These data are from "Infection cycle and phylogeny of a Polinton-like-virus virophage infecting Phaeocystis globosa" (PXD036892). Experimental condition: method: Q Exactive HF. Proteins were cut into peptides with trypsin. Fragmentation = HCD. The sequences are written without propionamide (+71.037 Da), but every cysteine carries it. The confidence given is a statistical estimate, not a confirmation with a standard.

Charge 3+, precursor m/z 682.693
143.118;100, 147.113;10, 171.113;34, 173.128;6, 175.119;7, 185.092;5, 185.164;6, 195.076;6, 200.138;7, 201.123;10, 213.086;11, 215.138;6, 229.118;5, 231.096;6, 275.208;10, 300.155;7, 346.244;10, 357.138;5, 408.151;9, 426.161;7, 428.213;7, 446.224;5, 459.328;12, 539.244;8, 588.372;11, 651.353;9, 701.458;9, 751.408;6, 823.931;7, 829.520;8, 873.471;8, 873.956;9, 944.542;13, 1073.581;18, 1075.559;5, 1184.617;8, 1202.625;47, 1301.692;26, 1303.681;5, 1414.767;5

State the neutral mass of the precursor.
2045.057 Da, i.e. (m/z − 1.00728) × 3.

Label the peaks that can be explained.
a2 143.118; y1 147.113; b2 171.113; SL-28 internal 173.128; AK internal 200.138; SL internal 201.123; ET-18 internal 213.086; VE internal 229.118; ET internal 231.096; y2 275.208; b3 300.155; y3 346.244; y4 459.328; y5 588.372; y11^2 651.353; y6 701.458; y13^2 751.408; y7 829.520; y16^2 873.956; y8 944.542; y9 1073.581; y10-18 1184.617; y10 1202.625; y11 1301.692; y12 1414.767

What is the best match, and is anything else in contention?
GLETGSSLVEEDQLELAKK (confident)